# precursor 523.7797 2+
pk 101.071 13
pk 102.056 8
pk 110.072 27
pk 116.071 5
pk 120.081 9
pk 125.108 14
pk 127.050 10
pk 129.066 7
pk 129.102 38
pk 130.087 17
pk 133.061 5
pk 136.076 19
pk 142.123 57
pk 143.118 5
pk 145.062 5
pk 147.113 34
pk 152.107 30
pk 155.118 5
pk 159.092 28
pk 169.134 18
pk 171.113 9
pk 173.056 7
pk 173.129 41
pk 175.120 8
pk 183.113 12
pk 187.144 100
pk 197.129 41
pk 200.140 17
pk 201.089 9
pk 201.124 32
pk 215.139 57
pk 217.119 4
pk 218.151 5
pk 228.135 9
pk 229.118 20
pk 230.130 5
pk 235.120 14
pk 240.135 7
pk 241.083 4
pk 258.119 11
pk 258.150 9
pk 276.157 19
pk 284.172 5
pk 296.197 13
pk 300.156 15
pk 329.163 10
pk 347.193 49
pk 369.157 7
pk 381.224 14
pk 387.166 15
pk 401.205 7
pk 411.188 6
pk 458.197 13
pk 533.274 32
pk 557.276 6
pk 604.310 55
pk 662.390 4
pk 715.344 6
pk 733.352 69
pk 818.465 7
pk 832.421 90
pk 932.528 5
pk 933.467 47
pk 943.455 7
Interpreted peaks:
- imm(E), 102.06
- y1-H2O+, 129.10
- y1-NH3+, 130.09
- y1+, 147.11
- imm(W), 159.09
- internal-TV-CO, 173.13
- internal-TV-H2O, 183.11
- a2+, 187.14
- b2-H2O+, 197.13
- internal-EA, 201.09
- internal-TV, 201.12
- b2+, 215.14
- internal-VE, 229.12
- y2+, 276.16
- b3-H2O+, 296.20
- internal-VEA, 300.16
- internal-AWA, 329.16
- y3+, 347.19
- internal-EAW-H2O, 369.16
- internal-EAW, 387.17
- internal-TVEA, 401.21
- y4+, 533.27
- y5+, 604.31
- y6-H2O+, 715.34
- y6+, 733.35
- y7+, 832.42
- y8+, 933.47
Assignment: LTVEAWAEK
Match confidence: confident, 99%
Could also be: none found
Modified residues: none; Chemical formula: C48H75N11O15; Calculated mass: 1045.5444 Da; Precursor mass error: +0.4 ppm; Matched intensity: 68%

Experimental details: The sample originates from Bacillus subtilis subsp. subtilis str. 168. Sample conditions: strain: 168. Enzyme: trypsin. The experiment used Q Exactive as its mass spectrometer.